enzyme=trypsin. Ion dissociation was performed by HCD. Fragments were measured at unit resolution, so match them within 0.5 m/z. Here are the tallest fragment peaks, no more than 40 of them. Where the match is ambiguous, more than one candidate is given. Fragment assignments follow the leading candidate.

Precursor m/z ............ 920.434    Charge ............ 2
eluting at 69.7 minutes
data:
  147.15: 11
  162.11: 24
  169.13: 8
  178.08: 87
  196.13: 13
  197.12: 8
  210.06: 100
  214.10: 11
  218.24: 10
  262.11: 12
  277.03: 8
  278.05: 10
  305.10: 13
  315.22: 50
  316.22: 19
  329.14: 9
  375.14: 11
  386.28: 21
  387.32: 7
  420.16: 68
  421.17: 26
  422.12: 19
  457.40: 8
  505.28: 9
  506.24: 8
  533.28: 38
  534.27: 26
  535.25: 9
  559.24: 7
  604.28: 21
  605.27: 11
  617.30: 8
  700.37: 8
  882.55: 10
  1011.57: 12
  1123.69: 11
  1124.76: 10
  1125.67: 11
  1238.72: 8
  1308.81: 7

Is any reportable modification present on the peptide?
Yes, the peptide has carbamidomethylation on the N-terminus, carbamidomethylation on C2 and carbamidomethylation on C11.

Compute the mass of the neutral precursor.
1838.853 Da = 2 × (m/z − 1.00728).

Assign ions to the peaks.
y1 = 147.15, y2 = 218.24, a2 = 277.03, b2 = 305.10, y3 = 315.22, y4 = 386.28, y4 isotope = 387.32, b3 = 420.16, b3 isotope = 421.17, y5 = 457.40, a4 = 505.28, b4 = 533.28, b5 = 604.28, b5 isotope = 605.27, y6 = 617.30, b6-NH3 = 700.37, y10 = 1123.69

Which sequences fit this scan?
(+57.02)-SC(+57.02)DLALLETYC(+57.02)AAPAK
Probability: 90%

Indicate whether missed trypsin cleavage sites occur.
None present.

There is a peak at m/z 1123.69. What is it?
The ion y10 accounts for m/z 1123.69: the last 10 residues (LETYCAAPAK), charge 1+.

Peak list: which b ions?
b2, b3, b4 and b5.

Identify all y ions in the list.
y1, y2, y3, y4, y5, y6 and y10.